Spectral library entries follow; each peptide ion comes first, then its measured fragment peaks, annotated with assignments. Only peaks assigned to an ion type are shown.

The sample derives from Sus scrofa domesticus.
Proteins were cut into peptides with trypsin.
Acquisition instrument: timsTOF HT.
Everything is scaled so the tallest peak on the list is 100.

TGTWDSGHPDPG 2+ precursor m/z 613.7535
```text
385.179;9 (y4)
484.190;11 (y9^2)
504.230;8 (y5-H2O)
518.706;10 (b10-H2O^2)
534.723;41 (y10^2)
543.212;12 (b5-H2O)
554.225;18 (y11-H2O^2)
561.228;16 (b5)
579.254;30 (y6)
666.281;60 (y7)
781.309;100 (y8)
842.342;21 (b8)
967.391;91 (y9)
1050.418;25 (y10-H2O)
1054.433;23 (b10)
1068.434;22 (y10)
```
Conf.: high

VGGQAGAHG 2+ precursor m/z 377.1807
```text
284.130;2 (y3)
337.158;7 (int AGAH)
341.154;4 (y4)
412.190;8 (y5)
597.269;30 (y7)
654.294;100 (y8)
```
Conf.: high